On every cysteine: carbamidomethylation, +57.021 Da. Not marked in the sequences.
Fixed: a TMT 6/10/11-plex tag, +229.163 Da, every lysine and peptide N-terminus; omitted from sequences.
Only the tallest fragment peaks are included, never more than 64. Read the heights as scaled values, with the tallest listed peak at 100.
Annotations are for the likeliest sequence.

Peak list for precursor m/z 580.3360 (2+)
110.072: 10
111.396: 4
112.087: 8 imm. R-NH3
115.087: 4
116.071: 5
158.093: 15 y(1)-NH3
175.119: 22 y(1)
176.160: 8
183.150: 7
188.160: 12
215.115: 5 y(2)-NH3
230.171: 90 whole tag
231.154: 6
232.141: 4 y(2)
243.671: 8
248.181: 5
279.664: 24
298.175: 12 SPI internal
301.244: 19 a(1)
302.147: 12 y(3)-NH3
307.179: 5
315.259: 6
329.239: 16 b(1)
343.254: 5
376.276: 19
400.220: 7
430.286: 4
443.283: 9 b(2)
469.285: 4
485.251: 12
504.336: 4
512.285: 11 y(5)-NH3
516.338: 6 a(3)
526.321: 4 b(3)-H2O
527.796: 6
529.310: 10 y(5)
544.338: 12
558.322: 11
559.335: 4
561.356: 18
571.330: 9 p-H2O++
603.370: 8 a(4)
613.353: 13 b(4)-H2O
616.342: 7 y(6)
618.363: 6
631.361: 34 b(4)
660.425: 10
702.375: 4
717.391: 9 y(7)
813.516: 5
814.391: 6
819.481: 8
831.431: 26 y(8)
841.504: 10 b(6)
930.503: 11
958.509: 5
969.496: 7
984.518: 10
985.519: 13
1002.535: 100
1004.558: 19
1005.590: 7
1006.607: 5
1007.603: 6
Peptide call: VNTSPISGR
Match confidence: 99%
Also possible: none in contention
Modifications: only the fixed ones; Chemical formula: C46[13C]4H87N14[15N]O16; Calculated mass: 1158.6560 Da; Precursor mass error: +1.3 ppm; Cleavages seen: 7 of 8; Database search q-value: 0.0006; Organism: Homo sapiens; Residues the ladder does not order: P5-I6

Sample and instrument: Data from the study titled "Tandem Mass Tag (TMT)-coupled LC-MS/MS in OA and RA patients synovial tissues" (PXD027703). The analysed material came from Homo sapiens. Sample conditions: run type: fraction series; material: synovial tissue; mixed groups: rheumatoid arthritis pools and osteoarthritis pools; extract: high pH reversed-phase peptide fraction. The proteins underwent trypsin digestion. Fragmentation: HCD; instrument: Q Exactive.